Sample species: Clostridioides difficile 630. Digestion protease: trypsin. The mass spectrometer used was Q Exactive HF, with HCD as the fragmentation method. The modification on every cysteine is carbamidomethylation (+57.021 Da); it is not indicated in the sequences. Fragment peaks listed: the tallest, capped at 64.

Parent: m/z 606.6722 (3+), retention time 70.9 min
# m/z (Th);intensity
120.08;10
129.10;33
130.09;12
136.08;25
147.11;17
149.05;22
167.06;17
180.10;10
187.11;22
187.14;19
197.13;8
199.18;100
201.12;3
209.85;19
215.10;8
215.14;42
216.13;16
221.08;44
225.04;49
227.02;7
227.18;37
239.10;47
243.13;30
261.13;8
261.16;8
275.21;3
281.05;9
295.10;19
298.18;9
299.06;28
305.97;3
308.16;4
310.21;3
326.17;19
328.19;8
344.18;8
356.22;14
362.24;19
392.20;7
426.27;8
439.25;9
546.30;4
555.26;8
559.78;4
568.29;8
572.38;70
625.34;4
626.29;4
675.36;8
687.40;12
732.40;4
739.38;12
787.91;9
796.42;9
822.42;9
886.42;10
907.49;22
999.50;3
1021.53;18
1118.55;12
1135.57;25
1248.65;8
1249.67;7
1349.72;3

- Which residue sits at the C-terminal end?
  Lysine [K].

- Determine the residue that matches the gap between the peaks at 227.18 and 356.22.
  The step is 129.04; glutamate (E) has residue mass 129.04 and matches it.

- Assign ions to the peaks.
  147.11 (y1 +K) | 275.21 (y2 +K) | 362.24 (y3 +S) | 572.38 (y5 +PI) | 687.40 (y6 +D) | 907.49 (y8 +GY) | 1021.53 (y9 +N) | 1135.57 (y10 +N) | 568.29 (y10(2+)) | 1248.65 (y11 +L) | 1349.72 (y12 +T) | 675.36 (y12(2+)) | 796.42 (y14(2+) +EL) | 227.18 (b2 +IL) | 356.22 (b3 +E) | 129.10 (y1-H2O) | 130.09 (y1-NH3) | 1118.55 (y10-NH3) | 559.78 (y10-NH3(2+)) | 787.91 (y14-NH3(2+)) | 199.18 (a2) | 187.14 (internal LT-CO) | 197.13 (internal LT-H2O) | 201.12 (internal IS) | 215.14 (internal LT) | 216.13 (internal SK) | 243.13 (internal LE) | 298.18 (internal PIS) | 326.17 (internal DPI) | 344.18 (internal ELT) | 426.27 (internal PISK) | 136.08 (Y immonium)

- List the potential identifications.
  1. ILELTLNNGYDPISKK - 0.99

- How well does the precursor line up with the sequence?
  With a calculated m/z of 606.6718, the error comes to +0.7 ppm.

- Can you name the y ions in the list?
  y1, y2, y3, y5, y6, y8, y9, y10, y11, y12 and y14.

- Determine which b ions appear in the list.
  b2 and b3.

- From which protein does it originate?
  Trans-4-hydroxy-L-proline dehydratase (pflD, A0A031WDE4), residues 456 to 471 (shared; other genes: 3).